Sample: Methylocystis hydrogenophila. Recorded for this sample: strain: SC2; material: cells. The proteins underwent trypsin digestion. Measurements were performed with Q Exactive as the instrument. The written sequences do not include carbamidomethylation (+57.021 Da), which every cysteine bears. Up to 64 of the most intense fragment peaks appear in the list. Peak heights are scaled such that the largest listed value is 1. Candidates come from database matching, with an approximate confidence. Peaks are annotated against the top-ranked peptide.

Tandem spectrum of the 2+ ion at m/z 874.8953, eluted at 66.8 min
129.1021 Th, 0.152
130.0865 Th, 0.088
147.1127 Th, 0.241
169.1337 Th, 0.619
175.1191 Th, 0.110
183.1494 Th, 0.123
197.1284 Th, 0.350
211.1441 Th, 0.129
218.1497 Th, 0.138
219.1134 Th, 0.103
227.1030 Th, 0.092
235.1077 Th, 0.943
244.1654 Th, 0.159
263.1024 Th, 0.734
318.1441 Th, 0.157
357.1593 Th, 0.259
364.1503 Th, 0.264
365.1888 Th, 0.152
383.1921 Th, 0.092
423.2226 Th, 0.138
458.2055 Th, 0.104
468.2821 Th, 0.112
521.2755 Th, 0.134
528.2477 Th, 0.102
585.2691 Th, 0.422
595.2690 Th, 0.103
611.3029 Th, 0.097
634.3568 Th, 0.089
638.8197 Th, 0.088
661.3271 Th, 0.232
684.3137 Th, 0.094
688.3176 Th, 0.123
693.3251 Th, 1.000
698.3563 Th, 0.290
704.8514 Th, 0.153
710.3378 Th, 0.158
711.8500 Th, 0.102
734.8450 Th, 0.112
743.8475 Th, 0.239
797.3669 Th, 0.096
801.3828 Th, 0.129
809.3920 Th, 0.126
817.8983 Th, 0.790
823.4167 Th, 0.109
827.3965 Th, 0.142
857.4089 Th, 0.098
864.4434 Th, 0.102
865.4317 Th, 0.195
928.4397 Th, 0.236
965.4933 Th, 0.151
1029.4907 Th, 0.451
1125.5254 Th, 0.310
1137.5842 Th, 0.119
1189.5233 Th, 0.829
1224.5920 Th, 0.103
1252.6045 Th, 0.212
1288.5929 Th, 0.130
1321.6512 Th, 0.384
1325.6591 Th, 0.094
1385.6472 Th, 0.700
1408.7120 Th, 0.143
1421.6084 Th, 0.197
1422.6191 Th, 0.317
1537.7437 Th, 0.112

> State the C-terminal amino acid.
Lysine, K.

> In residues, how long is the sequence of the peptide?
Peptide length = 15 residues.

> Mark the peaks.
129.1021 y1-18 | 130.0865 y1-17 | 147.1127 y1 | 169.1337 internal PV-28 | 197.1284 internal PV | 218.1497 y2 | 235.1077 a2 | 263.1024 b2 | 357.1593 internal PVC | 364.1503 b3 | 365.1888 y3 | 458.2055 internal TPVC | 521.2755 y5-64 | 528.2477 y4 | 585.2691 y5 | 595.2690 y10^2 | 634.3568 y6-64 | 661.3271 y12-64^2 | 684.3137 y12-18^2 | 693.3251 y12^2 | 698.3563 y6 | 711.8500 y13-64^2 | 734.8450 y13-18^2 | 743.8475 y13^2 | 809.3920 y7-18 | 827.3965 y7 | 864.4434 y8-64 | 928.4397 y8 | 965.4933 y9-64 | 1029.4907 y9 | 1125.5254 y10-64 | 1189.5233 y10 | 1224.5920 y11-64 | 1288.5929 y11 | 1321.6512 y12-64 | 1385.6472 y12

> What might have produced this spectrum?
- DFTPVCTTELGYM(+15.99)AK	near certain

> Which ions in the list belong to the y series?
y1, y2, y3, y4, y5, y6, y7, y8, y9, y10, y11, y12 and y13.

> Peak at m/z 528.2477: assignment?
Ion: y4. m/z: 528.2477. Corresponds to the last 4 residues (YMAK), charge 1+.

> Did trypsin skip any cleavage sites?
No site was missed.

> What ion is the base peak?
You are looking at y12^2 at m/z 693.3251, which corresponds to the last 12 residues (PVCTTELGYMAK), charge 2+.